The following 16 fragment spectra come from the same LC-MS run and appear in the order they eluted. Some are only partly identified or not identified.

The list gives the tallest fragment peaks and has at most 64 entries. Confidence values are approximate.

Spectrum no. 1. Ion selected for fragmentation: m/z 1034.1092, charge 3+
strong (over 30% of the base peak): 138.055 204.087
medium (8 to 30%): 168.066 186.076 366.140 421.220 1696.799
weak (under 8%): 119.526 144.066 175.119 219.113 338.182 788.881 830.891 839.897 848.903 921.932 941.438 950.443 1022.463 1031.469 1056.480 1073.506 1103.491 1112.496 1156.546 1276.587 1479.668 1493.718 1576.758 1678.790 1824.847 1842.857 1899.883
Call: [TMTpro]-EEQYN[Glycan:HexNAc4Hex4Fuc1]STYR (90%)
Molecular formula: C120[13C]7H199N19[15N]2O67; Neutral mass: 3099.306 Da
Ions assigned: 138.055 -> HexNAc fragment oxonium, 144.066 -> HexNAc fragment oxonium, 168.066 -> HexNAc-2H2O oxonium, 175.119 -> y1, 186.076 -> HexNAc-H2O oxonium, 204.087 -> HexNAc oxonium, 338.182 -> y2, 366.140 -> HexHexNAc oxonium, 421.220 -> y3-H2O, 848.903 -> Y1 2+, 921.932 -> Y1+Fuc 2+, 950.443 -> b5-H2O, 1031.469 -> Y3 2+, 1112.496 -> Y4 2+, 1156.546 -> b7, 1493.718 -> Y0, 1696.799 -> Y1, 1842.857 -> Y1+Fuc, 1899.883 -> Y2

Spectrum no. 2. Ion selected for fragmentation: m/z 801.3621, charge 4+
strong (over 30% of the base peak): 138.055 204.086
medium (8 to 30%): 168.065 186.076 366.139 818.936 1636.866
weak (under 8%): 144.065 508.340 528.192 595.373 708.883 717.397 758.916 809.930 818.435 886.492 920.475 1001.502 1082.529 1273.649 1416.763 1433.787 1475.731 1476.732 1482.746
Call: [TMTpro]-ENGSFSGK[TMTpro] plus an N-glycan near 1769 Da; its composition is open (90%)
Neutral mass: 3201.419 Da
Ions assigned: 138.055 -> HexNAc fragment oxonium, 144.065 -> HexNAc fragment oxonium, 168.065 -> HexNAc-2H2O oxonium, 186.076 -> HexNAc-H2O oxonium, 204.086 -> HexNAc oxonium, 366.139 -> HexHexNAc oxonium, 508.340 -> y2, 528.192 -> Hex2HexNAc oxonium, 595.373 -> y3, 717.397 -> Y0 2+, 818.936 -> Y1 2+, 886.492 -> y6, 920.475 -> Y2 2+, 1001.502 -> Y3 2+, 1082.529 -> Y4 2+, 1433.787 -> Y0, 1636.866 -> Y1

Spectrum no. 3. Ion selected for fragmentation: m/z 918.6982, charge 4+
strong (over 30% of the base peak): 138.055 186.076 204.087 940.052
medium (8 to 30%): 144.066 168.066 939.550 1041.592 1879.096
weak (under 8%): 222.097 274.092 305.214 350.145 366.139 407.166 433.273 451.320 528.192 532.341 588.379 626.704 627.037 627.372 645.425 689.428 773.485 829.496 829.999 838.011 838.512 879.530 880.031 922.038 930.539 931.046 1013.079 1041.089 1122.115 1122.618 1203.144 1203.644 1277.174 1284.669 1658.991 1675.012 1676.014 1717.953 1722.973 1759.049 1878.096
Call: [TMTpro]-QVIQNVTHK[TMTpro] carrying about 1997 Da of N-glycan of unsettled composition (90%)
Neutral mass: 3670.764 Da
Ions assigned: 138.055 -> HexNAc fragment oxonium, 144.066 -> HexNAc fragment oxonium, 168.066 -> HexNAc-2H2O oxonium, 186.076 -> HexNAc-H2O oxonium, 204.087 -> HexNAc oxonium, 305.214 -> cleaved tag, 366.139 -> HexHexNAc oxonium, 433.273 -> b1, 451.320 -> y1, 528.192 -> Hex2HexNAc oxonium, 532.341 -> b2, 588.379 -> y2, 626.704 -> Y1 3+, 627.037 -> Y1 3+ M+1, 627.372 -> Y1 3+ M+2, 645.425 -> b3, 689.428 -> y3, 773.485 -> b4, 838.011 -> Y0 2+, 838.512 -> Y0 2+ M+1, 939.550 -> Y1 2+, 940.052 -> Y1 2+ M+1, 1041.089 -> Y2 2+, 1041.592 -> Y2 2+ M+1, 1122.115 -> Y3 2+, 1122.618 -> Y3 2+ M+1, 1203.144 -> Y4 2+, 1203.644 -> Y4 2+ M+1, 1675.012 -> Y0, 1676.014 -> Y0 M+1, 1878.096 -> Y1, 1879.096 -> Y1 M+1

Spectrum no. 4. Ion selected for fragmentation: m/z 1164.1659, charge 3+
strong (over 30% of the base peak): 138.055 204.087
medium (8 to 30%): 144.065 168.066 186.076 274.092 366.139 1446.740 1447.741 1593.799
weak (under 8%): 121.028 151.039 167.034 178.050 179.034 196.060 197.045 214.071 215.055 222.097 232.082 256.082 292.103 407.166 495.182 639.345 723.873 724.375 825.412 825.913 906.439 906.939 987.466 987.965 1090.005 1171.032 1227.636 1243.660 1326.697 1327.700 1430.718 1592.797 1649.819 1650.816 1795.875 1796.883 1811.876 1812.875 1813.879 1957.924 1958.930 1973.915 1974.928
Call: unidentified
Neutral mass: 3489.476 Da

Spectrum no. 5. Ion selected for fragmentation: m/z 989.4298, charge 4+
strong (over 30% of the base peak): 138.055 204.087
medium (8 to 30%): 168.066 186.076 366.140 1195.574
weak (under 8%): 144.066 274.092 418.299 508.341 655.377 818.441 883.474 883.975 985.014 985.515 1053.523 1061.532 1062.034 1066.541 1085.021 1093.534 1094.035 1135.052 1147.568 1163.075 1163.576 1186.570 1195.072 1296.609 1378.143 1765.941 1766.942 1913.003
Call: [TMTpro]-ISEENETTC[Carbamidomethyl]YM[Oxidation]GK[TMTpro] plus an N-glycan near 1769 Da; its composition is open (90%)
Neutral mass: 3953.690 Da
Ions assigned: 138.055 -> HexNAc fragment oxonium, 144.066 -> HexNAc fragment oxonium, 168.066 -> HexNAc-2H2O oxonium, 186.076 -> HexNAc-H2O oxonium, 204.087 -> HexNAc oxonium, 366.140 -> HexHexNAc oxonium, 418.299 -> b1, 508.341 -> y2, 655.377 -> y3, 818.441 -> y4, 1093.534 -> Y0 2+, 1094.035 -> Y0 2+ M+1, 1195.072 -> Y1 2+, 1195.574 -> Y1 2+ M+1, 1296.609 -> Y2 2+

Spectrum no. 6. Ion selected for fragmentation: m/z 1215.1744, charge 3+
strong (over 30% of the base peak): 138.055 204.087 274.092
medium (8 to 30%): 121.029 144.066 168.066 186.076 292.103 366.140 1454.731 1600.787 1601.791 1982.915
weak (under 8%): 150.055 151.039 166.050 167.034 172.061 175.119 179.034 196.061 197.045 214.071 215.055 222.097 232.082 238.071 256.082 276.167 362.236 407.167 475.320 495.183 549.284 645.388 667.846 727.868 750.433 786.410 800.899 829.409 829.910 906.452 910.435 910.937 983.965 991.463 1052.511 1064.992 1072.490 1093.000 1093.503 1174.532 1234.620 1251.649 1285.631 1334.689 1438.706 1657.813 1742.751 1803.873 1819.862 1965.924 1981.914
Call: [TMTpro]-EDALN[Glycan:HexNAc5Hex4Fuc1NeuAc2]ETR (90%)
Molecular formula: C137[13C]7H236N20[15N]2O85; Source protein: Clusterin (CLU, P10909); Position in protein: 82-89; Neutral mass: 3642.501 Da
Ions assigned: 138.055 -> HexNAc fragment oxonium, 144.066 -> HexNAc fragment oxonium, 168.066 -> HexNAc-2H2O oxonium, 175.119 -> y1, 186.076 -> HexNAc-H2O oxonium, 204.087 -> HexNAc oxonium, 274.092 -> NeuAc-H2O oxonium, 276.167 -> y2, 292.103 -> NeuAc oxonium, 366.140 -> HexHexNAc oxonium, 549.284 -> b2, 727.868 -> Y1 2+, 800.899 -> Y1+Fuc 2+, 829.409 -> Y2 2+, 829.910 -> Y2 2+ M+1, 910.435 -> Y3 2+, 910.937 -> Y3 2+ M+1, 991.463 -> Y4 2+, 1072.490 -> Y5 2+, 1251.649 -> Y0, 1454.731 -> Y1, 1600.787 -> Y1+Fuc, 1601.791 -> Y1+Fuc M+1, 1657.813 -> Y2, 1803.873 -> Y2+Fuc, 1819.862 -> Y3, 1981.914 -> Y4, 1982.915 -> Y4 M+1

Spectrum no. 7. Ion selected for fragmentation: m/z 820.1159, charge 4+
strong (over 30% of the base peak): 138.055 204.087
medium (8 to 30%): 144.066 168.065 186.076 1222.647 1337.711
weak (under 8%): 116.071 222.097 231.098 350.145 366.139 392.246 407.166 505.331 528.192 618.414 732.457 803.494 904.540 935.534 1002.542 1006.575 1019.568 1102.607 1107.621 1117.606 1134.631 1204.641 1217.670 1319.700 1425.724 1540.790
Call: [TMTpro]-SIINATDP plus an N-glycan near 2143 Da; its composition is open (90%)
Neutral mass: 3276.434 Da
Ions assigned: 116.071 -> y1, 138.055 -> HexNAc fragment oxonium, 144.066 -> HexNAc fragment oxonium, 168.065 -> HexNAc-2H2O oxonium, 186.076 -> HexNAc-H2O oxonium, 204.087 -> HexNAc oxonium, 231.098 -> y2, 366.139 -> HexHexNAc oxonium, 392.246 -> b1, 505.331 -> b2, 528.192 -> Hex2HexNAc oxonium, 618.414 -> b3, 732.457 -> b4, 803.494 -> b5, 904.540 -> b6, 1002.542 -> b7-NH3, 1019.568 -> b7, 1134.631 -> Y0, 1337.711 -> Y1, 1540.790 -> Y2

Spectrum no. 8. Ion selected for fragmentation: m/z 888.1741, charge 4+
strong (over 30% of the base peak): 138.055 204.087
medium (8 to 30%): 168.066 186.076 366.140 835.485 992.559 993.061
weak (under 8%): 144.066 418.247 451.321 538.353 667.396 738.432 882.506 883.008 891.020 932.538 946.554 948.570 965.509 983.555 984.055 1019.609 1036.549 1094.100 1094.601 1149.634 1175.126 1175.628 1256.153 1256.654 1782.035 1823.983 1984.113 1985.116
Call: [TMTpro]-NETLALPAESK[TMTpro] plus an N-glycan near 1769 Da; its composition is open (90%)
Neutral mass: 3548.667 Da
Ions assigned: 138.055 -> HexNAc fragment oxonium, 144.066 -> HexNAc fragment oxonium, 168.066 -> HexNAc-2H2O oxonium, 186.076 -> HexNAc-H2O oxonium, 204.087 -> HexNAc oxonium, 366.140 -> HexHexNAc oxonium, 418.247 -> y5 2+, 451.321 -> y1, 538.353 -> y2, 667.396 -> y3, 738.432 -> y4, 835.485 -> y5, 891.020 -> Y0 2+, 946.554 -> b6, 948.570 -> y6, 992.559 -> Y1 2+, 993.061 -> Y1 2+ M+1, 1019.609 -> y7, 1094.100 -> Y2 2+, 1094.601 -> Y2 2+ M+1, 1175.126 -> Y3 2+, 1175.628 -> Y3 2+ M+1, 1256.153 -> Y4 2+, 1256.654 -> Y4 2+ M+1, 1984.113 -> Y1, 1985.116 -> Y1 M+1

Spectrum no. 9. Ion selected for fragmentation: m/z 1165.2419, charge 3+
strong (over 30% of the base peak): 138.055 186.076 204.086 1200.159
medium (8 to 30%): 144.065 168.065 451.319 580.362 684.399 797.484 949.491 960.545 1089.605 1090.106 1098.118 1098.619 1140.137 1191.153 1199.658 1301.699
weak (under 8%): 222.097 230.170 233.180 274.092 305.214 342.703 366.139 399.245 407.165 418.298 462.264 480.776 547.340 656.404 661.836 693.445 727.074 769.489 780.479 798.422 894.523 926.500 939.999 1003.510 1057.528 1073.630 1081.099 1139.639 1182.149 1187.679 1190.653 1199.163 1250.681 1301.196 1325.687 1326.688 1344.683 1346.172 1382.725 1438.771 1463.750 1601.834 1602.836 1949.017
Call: [TMTpro]-LEHLYLNN[Glycan:HexNAc4Hex3]NSIEK[TMTpro] (90%)
Molecular formula: C136[13C]14H243N25[15N]4O64; Source protein: Prolargin (PRELP, P51888); Position in protein: 313-325; Neutral mass: 3492.704 Da
Ions assigned: 138.055 -> HexNAc fragment oxonium, 144.065 -> HexNAc fragment oxonium, 168.065 -> HexNAc-2H2O oxonium, 186.076 -> HexNAc-H2O oxonium, 204.086 -> HexNAc oxonium, 305.214 -> cleaved tag, 342.703 -> b3 2+, 366.139 -> HexHexNAc oxonium, 399.245 -> b4 2+, 418.298 -> b1, 451.319 -> y1, 480.776 -> b5 2+, 547.340 -> b2, 580.362 -> y2, 656.404 -> a3, 684.399 -> b3, 693.445 -> y3, 769.489 -> a4, 780.479 -> y4, 797.484 -> b4, 894.523 -> y5, 960.545 -> b5, 1073.630 -> b6, 1098.118 -> Y0 2+, 1098.619 -> Y0 2+ M+1, 1187.679 -> b7, 1199.658 -> Y1 2+, 1200.159 -> Y1 2+ M+1, 1301.196 -> Y2 2+, 1301.699 -> Y2 2+ M+1

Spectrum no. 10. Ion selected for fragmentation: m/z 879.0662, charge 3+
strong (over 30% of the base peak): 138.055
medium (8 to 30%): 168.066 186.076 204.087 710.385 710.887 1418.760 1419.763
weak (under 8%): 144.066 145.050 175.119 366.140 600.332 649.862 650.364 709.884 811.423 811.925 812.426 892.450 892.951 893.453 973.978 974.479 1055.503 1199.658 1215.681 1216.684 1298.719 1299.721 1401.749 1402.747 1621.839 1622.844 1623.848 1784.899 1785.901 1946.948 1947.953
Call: none found
Neutral mass: 2634.177 Da

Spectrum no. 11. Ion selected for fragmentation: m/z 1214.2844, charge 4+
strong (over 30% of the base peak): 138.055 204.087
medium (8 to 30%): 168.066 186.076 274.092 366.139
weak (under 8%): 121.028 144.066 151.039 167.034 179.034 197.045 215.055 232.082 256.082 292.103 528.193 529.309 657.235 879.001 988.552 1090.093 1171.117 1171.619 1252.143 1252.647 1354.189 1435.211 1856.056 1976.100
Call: none found
Neutral mass: 4853.108 Da

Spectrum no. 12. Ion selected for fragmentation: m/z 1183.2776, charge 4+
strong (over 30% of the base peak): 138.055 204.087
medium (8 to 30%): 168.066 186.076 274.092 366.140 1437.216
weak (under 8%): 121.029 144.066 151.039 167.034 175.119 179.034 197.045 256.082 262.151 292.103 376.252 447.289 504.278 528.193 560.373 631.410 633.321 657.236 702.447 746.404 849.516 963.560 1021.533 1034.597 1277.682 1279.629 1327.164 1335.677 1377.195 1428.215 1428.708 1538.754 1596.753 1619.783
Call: none found
Neutral mass: 4729.081 Da

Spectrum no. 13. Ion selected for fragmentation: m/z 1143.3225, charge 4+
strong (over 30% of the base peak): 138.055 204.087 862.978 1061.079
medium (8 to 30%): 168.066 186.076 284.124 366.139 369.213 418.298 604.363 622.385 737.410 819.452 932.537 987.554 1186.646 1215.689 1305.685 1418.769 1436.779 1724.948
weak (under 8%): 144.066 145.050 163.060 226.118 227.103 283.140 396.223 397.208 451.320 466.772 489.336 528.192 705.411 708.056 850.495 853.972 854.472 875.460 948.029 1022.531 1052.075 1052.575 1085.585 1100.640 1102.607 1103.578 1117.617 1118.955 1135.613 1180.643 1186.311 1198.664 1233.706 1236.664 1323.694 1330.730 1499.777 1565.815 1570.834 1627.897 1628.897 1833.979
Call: unidentified
Neutral mass: 4569.261 Da

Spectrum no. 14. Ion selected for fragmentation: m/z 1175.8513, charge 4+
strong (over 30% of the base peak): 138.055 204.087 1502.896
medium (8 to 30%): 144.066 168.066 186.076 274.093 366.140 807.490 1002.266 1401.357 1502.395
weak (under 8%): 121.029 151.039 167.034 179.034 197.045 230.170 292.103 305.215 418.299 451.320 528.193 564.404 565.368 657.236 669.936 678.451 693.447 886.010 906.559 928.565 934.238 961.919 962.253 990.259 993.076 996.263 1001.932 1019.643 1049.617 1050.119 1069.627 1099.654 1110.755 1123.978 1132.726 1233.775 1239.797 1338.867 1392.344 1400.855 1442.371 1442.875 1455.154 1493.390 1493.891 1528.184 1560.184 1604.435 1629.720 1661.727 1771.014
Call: [TMTpro]-IFLK[TMTpro]EVN[Glycan:HexNAc4Hex4Fuc1NeuAc1]DTLLVNELK[TMTpro] at M+2 (90%)
Molecular formula: C184[13C]21H340N28[15N]6O87; Source protein: Periostin (POSTN, Q15063); Position in protein: 593-608; Neutral mass: 4699.376 Da (M+2 peak)
Ions assigned: 138.055 -> HexNAc fragment oxonium, 144.066 -> HexNAc fragment oxonium, 168.066 -> HexNAc-2H2O oxonium, 186.076 -> HexNAc-H2O oxonium, 204.087 -> HexNAc oxonium, 274.093 -> NeuAc-H2O oxonium, 292.103 -> NeuAc oxonium, 305.215 -> cleaved tag, 366.140 -> HexHexNAc oxonium, 418.299 -> b1, 451.320 -> y1, 528.193 -> Hex2HexNAc oxonium, 564.404 -> y2, 565.368 -> b2, 657.236 -> HexHexNAcNeuAc oxonium, 669.936 -> b6 2+, 678.451 -> b3, 693.447 -> y3, 807.490 -> y4, 906.559 -> y5, 934.238 -> Y0 3+, 1001.932 -> Y1 3+, 1002.266 -> Y1 3+ M+1, 1019.643 -> y6, 1069.627 -> Y2 3+, 1110.755 -> b4, 1132.726 -> y7, 1233.775 -> y8, 1239.797 -> b5, 1338.867 -> b6, 1400.855 -> Y0 2+, 1401.357 -> Y0 2+ M+1, 1502.395 -> Y1 2+, 1502.896 -> Y1 2+ M+1

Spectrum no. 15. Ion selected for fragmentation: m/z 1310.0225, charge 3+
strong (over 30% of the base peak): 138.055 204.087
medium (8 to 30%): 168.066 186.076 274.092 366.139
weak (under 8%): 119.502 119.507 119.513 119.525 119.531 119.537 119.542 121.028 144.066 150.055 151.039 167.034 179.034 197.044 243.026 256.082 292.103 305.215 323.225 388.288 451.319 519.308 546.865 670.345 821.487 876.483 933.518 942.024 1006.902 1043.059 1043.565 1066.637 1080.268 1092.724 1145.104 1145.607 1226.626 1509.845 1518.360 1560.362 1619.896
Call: [TMTpro]-VDK[TMTpro]DLQSLEDILHQVENK[TMTpro] plus an N-glycan near 892 Da; its composition is open (90%)
Neutral mass: 3927.046 Da
Ions assigned: 138.055 -> HexNAc fragment oxonium, 144.066 -> HexNAc fragment oxonium, 168.066 -> HexNAc-2H2O oxonium, 186.076 -> HexNAc-H2O oxonium, 204.087 -> HexNAc oxonium, 305.215 -> cleaved tag, 366.139 -> HexHexNAc oxonium, 451.319 -> y1, 519.308 -> b2, 876.483 -> b10 2+, 1043.059 -> y15 2+, 1066.637 -> b4, 1080.268 -> Y1 3+, 1518.360 -> Y0 2+

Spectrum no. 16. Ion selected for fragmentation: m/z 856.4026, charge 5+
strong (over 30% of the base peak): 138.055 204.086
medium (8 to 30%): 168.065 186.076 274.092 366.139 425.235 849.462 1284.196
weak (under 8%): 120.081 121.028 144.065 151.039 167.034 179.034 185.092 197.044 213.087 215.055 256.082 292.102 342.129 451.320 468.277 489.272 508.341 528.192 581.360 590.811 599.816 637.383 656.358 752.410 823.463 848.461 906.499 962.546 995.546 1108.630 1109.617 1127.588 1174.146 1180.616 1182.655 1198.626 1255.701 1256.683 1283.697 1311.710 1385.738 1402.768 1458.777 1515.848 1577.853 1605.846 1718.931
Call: [TMTpro]-YLGN[Glycan:HexNAc4Hex5NeuAc1]ATAIFFLPDEGK[TMTpro] (90%)
Molecular formula: C172[13C]14H291N25[15N]4O83; Source protein: Alpha-1-antitrypsin (SERPINA1, P01009); Position in protein: 268-283; Neutral mass: 4276.977 Da
Ions assigned: 120.081 -> imm(F), 138.055 -> HexNAc fragment oxonium, 144.065 -> HexNAc fragment oxonium, 168.065 -> HexNAc-2H2O oxonium, 185.092 -> internal PD-CO, 186.076 -> HexNAc-H2O oxonium, 204.086 -> HexNAc oxonium, 213.087 -> internal PD, 274.092 -> NeuAc-H2O oxonium, 292.102 -> NeuAc oxonium, 342.129 -> internal PDE, 366.139 -> HexHexNAc oxonium, 425.235 -> y5 2+, 451.320 -> y1, 468.277 -> b1, 508.341 -> y2, 528.192 -> Hex2HexNAc oxonium, 581.360 -> b2, 637.383 -> y3, 752.410 -> y4, 823.463 -> b5, 849.462 -> y5, 906.499 -> b6-H2O, 962.546 -> y6, 995.546 -> b7, 1108.630 -> b8, 1109.617 -> y7, 1182.655 -> Y0 2+, 1255.701 -> b9, 1256.683 -> y8, 1284.196 -> Y1 2+, 1385.738 -> b10-NH3, 1402.768 -> b10, 1515.848 -> b11

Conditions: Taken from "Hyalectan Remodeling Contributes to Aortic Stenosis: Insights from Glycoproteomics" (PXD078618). Sample from Homo sapiens. Glycoproteomic profiling of human aortic valve leaflets to study extracellular matrix and proteoglycan (hyalectan) remodeling in calcific aortic valve disease. Control valves from transplant donors were compared with noncalcified and calcified regions of diseased valves, multiplexed by TMTpro labelling with a pooled reference channel. The sample: material: aortic valve leaflet; extract: guanidine HCl extract, glycopeptide enriched (HILIC-Z); multiplexed groups: control valve, noncalcified and calcified regions of diseased valve, pooled reference. The proteins had been digested by trypsin. Instrument: Orbitrap Ascend (fragmentation by HCD).